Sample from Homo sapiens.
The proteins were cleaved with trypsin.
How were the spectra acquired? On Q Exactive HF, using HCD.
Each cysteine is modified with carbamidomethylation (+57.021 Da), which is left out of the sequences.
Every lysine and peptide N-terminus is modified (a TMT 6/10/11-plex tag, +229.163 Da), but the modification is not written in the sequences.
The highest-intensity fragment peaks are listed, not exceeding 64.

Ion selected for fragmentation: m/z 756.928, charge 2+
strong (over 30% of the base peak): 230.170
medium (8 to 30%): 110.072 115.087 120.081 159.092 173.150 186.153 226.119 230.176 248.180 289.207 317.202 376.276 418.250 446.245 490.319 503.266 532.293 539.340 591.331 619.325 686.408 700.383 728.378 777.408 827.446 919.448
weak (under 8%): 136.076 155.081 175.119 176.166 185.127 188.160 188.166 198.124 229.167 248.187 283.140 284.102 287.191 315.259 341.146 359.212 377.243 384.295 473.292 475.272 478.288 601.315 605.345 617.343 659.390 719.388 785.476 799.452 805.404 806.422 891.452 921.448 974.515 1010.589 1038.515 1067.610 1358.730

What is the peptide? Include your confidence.
SEGPQVFYK
Match confidence: 99%
Alternatives: none

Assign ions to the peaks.
* 376.276 = y1
* 539.340 = y2
* 686.408 = y3
* 785.476 = y4
* 1010.589 = y6
* 1067.610 = y7
* 317.202 = b1
* 446.245 = b2
* 503.266 = b3
* 728.378 = b5
* 827.446 = b6
* 974.515 = b7
* 289.207 = a1
* 418.250 = a2
* 475.272 = a3
* 700.383 = a5
* 799.452 = a6
* 283.140 = internal-GPQ
* 120.081 = immonium F
* 136.076 = immonium Y
* 230.170 = tag ion

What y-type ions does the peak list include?
y1, y2, y3, y4, y6 and y7.

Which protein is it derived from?
Mitochondrial thiamine pyrophosphate carrier (SLC25A19, Q9HC21), residues 168 to 176.

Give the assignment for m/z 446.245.
Ion b2 is the peak at m/z 446.245: the first 2 residues (SE), charge 1+.